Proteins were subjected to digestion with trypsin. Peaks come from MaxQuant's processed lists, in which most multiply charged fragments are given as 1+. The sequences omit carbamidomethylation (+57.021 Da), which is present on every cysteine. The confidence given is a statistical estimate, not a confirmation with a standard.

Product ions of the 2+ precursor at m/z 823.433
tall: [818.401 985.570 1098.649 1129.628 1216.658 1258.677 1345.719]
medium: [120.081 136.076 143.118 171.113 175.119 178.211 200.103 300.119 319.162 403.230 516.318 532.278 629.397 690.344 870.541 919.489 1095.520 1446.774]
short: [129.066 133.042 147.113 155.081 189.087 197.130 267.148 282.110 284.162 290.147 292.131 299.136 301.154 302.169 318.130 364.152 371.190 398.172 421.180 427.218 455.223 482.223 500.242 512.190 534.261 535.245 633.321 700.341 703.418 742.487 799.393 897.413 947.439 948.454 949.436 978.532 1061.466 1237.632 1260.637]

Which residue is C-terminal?
R, that is, arginine.

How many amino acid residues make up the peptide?
The peptide is 15 residues long.

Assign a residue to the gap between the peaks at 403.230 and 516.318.
The gap equals 113.088 and corresponds to leucine or isoleucine (L/I), which has a residue mass of 113.084.

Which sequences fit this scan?
GAATSCIDQLLLLDR
Reliability: very strong, 99%

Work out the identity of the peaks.
y1 175.119, y2 290.147, y3 403.230, y4 516.318, y5 629.397, y6 742.487, y7 870.541, y8 985.570, y9 1098.649, y10 1258.677, y11 1345.719, y12 1446.774, b2 129.066, b3 200.103, b4 301.154, imm(C(cam)) 133.042

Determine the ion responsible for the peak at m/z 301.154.
Peak m/z 301.154 -> b4: the first 4 residues (GAAT), charge 1+.

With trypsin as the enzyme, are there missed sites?
No.

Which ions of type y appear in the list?
y1, y2, y3, y4, y5, y6, y7, y8, y9, y10, y11 and y12.